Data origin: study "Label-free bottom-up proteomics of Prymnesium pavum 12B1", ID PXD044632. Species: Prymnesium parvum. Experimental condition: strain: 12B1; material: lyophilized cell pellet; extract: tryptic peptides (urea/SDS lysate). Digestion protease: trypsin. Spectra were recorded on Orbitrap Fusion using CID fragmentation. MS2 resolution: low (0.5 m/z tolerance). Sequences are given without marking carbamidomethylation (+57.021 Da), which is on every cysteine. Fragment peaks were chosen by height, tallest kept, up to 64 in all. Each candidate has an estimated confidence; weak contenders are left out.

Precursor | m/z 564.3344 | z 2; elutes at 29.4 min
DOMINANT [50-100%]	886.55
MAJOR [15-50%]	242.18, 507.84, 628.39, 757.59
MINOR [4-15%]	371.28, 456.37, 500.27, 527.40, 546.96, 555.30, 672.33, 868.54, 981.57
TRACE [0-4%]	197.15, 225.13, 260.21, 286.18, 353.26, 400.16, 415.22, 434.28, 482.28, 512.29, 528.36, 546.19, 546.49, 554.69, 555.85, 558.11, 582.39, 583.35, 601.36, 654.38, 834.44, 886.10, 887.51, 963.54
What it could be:
#1 LKEETAPVIK [99%]
Modifications: none
Chemical formula: C51H90N12O16
Monoisotopic mass: 1126.6598 Da
Precursor error: -4.9 ppm
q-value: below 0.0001
Protein match: Thioredoxin domain-containing protein (AB1Y20_015587, A0AB34JY72)
Location: 144-153
Residues the ladder does not order: P7-V8
Fragment ions:
| m/z | ion |
|---|---|
| 242.18 | b(2) |
| 260.21 | y(2) |
| 353.26 | b(3)-H2O |
| 371.28 | b(3) |
| 456.37 | y(4) |
| 482.28 | b(4)-H2O |
| 500.27 | b(4) |
| 507.84 | y(9)^2 |
| 527.40 | y(5) |
| 528.36 | y(5) isotope |
| 555.30 | parent-H2O^2 |
| 601.36 | b(5) |
| 628.39 | y(6) |
| 654.38 | b(6)-H2O |
| 672.33 | b(6) |
| 757.59 | y(7) |
| 868.54 | b(8) |
| 886.55 | y(8) |
| 887.51 | y(8) isotope |
| 963.54 | b(9)-H2O |
| 981.57 | b(9) |